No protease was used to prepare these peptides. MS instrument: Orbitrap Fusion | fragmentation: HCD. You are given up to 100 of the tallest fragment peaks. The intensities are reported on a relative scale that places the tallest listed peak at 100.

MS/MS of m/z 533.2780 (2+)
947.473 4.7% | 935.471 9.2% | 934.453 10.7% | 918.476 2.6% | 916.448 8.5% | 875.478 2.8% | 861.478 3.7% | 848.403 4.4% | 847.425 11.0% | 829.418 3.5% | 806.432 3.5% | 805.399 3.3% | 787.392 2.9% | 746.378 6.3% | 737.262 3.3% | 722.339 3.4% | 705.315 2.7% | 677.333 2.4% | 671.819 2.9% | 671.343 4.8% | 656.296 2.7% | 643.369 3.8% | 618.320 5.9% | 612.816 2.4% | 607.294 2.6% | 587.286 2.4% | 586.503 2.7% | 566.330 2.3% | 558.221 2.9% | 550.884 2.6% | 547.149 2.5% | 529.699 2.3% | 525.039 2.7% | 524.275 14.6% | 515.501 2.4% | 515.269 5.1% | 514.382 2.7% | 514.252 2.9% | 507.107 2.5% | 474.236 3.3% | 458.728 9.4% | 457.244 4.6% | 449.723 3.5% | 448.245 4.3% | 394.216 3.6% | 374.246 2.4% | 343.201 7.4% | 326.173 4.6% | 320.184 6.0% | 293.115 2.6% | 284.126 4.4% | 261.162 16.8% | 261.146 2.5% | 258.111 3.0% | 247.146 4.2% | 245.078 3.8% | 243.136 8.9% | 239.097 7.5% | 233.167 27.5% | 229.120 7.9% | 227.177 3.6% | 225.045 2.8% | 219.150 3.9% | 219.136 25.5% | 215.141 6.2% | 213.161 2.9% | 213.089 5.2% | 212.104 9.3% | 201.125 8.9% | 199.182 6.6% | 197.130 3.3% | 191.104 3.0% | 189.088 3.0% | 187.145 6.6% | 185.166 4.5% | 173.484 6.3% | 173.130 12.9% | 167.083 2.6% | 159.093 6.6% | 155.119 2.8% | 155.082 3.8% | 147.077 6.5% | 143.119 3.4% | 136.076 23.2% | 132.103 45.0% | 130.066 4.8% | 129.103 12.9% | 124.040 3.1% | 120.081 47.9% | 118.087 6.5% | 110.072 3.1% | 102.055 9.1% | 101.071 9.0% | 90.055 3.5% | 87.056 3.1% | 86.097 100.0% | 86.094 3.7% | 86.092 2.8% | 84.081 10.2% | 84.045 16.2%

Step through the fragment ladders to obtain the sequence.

Precursor: m/z 533.2780; charge: 2+; neutral mass: 1064.541 Da.

y series, C-terminal residue first, counted from water plus a proton (19.018):
y1 132.103: +113.085 = L/I
y2 219.136: +87.033 = S
y3 320.184: +101.048 = T
y4 448.245: +128.061 = Q
y ion 805.399: +357.154 = a gap, left open
y ion 918.476: +113.077 = L/I
What is left from the last y ion to MH+: 147.07 = F

b ions: N-terminus first, starting mass one proton (1.007):
b2 261.162: +260.155 = a gap that may be F + L/I (this step gives no order)
b3 374.246: +113.084 = L/I
b5 618.320: +244.074 = a gap that may be D + E, or M(+15.99) + P (this step gives no order)
b6 746.378: +128.058 = Q
b7 847.425: +101.047 = T
b8 934.453: +87.028 = S
Subtracting water and the last b ion from MH+: 113.09 = L/I

So far the sequence reads FLL[244.074 Da]QTSL, with masses in place of the unread parts. Each L may be isoleucine.

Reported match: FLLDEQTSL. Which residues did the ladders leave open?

DE accounts for the 244.074 gap (calc. 244.070).
Its calculated mass is 1064.539 Da, and the precursor gives 1064.541.

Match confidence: 0.99
Identified fragments:
ion	m/z
immonium E-H2O	84.045
immonium L/I	86.097
immonium Q	101.071
immonium E	102.055
immonium F	120.081
y1	132.103
internal-TS	189.088
internal-LL-CO	199.182
y2-H2O	201.125
y2	219.136
internal-LL	227.177
internal-LD	229.120
a2	233.167
internal-DE	245.078
internal-EQ	258.111
b2	261.162
y3	320.184
b3	374.246
y4	448.245
parent-H2O²⁺	524.275
b5	618.320
b6	746.378
y7-H2O	787.392
y7	805.399
b7-H2O	829.418
b7	847.425
b8-H2O	916.448
y8	918.476
b8	934.453